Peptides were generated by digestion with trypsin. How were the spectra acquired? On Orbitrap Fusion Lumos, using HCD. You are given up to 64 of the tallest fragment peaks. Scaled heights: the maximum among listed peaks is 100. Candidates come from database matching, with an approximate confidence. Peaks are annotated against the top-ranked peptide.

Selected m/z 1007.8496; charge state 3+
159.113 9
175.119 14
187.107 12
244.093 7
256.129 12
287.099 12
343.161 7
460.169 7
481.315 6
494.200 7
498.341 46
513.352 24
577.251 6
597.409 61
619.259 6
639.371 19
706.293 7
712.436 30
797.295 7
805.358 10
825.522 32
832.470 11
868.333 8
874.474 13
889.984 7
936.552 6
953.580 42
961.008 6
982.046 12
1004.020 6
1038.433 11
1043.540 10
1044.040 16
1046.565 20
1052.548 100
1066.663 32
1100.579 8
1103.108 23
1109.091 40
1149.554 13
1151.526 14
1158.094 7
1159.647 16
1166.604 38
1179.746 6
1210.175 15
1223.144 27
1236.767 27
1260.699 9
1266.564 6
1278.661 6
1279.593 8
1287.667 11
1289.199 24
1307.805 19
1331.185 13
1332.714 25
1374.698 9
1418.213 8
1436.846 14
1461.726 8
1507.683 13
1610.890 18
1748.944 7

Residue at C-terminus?
Arginine (R)

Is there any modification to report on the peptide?
Yep: propionamide on C15.

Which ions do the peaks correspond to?
m/z 175.119: y1 +R
m/z 498.341: y4 +PLL
m/z 597.409: y5 +V
m/z 712.436: y6 +D
m/z 825.522: y7 +L
m/z 953.580: y8 +Q
m/z 1066.663: y9 +L
m/z 1179.746: y10 +L
m/z 1236.767: y11 +G
m/z 1307.805: y12 +A
m/z 1436.846: y13 +E
m/z 1610.890: y14 +C(pam)
m/z 874.474: y15^2 +H
m/z 1004.020: y18^2 +SGD
m/z 1052.548: y19^2 +P
m/z 1109.091: y20^2 +L
m/z 1166.604: y21^2 +D
m/z 1223.144: y22^2 +L
m/z 1287.667: y23^2 +E
m/z 1331.185: y24^2 +S
m/z 1374.698: y25^2 +S
m/z 1418.213: y26^2 +S
m/z 1461.726: y27^2 +S
m/z 187.107: b2 +VS
m/z 577.251: b6
m/z 805.358: b8 +LD
m/z 481.315: y4-NH3
m/z 936.552: y8-NH3
m/z 1043.540: y19-H2O^2
m/z 1044.040: y19-NH3^2
m/z 1100.579: y20-NH3^2
m/z 1158.094: y21-NH3^2
m/z 1278.661: y23-H2O^2
m/z 256.129: b3-H2O
m/z 343.161: b4-H2O
m/z 159.113: a2
m/z 494.200: internal-PSGDH

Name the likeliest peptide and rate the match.
VSSSSELDLPSGDHC(pam)EAGLLQLDVPLLR - strong

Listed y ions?
y1, y4, y5, y6, y7, y8, y9, y10, y11, y12, y13, y14, y15, y18, y19, y20, y21, y22, y23, y24, y25, y26 and y27.